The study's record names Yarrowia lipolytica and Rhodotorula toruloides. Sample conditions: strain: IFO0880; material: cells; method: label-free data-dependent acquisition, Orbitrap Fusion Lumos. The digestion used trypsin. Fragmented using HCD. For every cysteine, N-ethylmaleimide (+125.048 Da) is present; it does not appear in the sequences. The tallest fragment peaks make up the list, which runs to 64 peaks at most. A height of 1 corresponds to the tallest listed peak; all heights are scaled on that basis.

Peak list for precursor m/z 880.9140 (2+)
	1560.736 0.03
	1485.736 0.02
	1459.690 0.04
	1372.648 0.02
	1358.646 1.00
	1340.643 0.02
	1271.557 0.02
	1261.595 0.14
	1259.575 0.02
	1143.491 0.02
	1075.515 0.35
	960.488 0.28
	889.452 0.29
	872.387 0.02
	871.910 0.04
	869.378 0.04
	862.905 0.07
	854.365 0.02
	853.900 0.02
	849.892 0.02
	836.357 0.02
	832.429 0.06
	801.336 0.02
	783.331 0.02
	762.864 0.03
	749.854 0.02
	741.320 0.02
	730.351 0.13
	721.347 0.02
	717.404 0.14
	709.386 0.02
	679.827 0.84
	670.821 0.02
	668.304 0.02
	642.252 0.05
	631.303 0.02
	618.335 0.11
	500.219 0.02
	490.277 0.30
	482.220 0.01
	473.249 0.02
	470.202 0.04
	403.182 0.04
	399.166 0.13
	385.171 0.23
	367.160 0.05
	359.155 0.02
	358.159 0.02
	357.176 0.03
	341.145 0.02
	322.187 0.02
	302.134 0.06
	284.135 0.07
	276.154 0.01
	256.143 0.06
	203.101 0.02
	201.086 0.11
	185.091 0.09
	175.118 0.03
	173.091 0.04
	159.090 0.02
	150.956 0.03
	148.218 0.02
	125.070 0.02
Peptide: AETTPWDAGDVQPAFR
Probability correct: 0.99
Modified residues: none
Chemical formula: C78H113N21O26
Mass error: -1.8 ppm
Intensity explained: 87%
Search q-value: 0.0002
Measured neutral mass: 1759.813 Da
Order not fixed by the main ion series: A1-E2, P13-A14
Interpreted peaks: 175.12 y1+ +R | 322.19 y2+ +F | 490.28 y4+ +PA | 618.34 y5+ +Q | 717.40 y6+ +V | 832.43 y7+ +D | 889.45 y8+ +G | 960.49 y9+ +A | 1075.52 y10+ +D | 1261.60 y11+ +W | 631.30 y11++ | 1358.65 y12+ +P | 679.83 y12++ | 1459.69 y13+ +T | 730.35 y13++ | 1560.74 y14+ +T | 201.09 b2+ +AE | 302.13 b3+ +T | 403.18 b4+ +T | 801.34 b7+ +PWD | 1143.49 b11+ | 1271.56 b12+ +Q | 473.25 y4-NH3+ | 1340.64 y12-H2O+ | 670.82 y12-H2O++ | 721.35 y13-H2O++ | 385.17 b4-H2O+ | 482.22 b5-H2O+ | 668.30 b6-H2O+ | 783.33 b7-H2O+ | 854.37 b8-H2O+ | 173.09 a2+ | 871.91 precursor-H2O++ | 185.09 internal TT-H2O | 203.10 internal TT | 399.17 internal PWD | 470.20 internal PWDA | 642.25 internal PWDAGD | 159.09 immonium W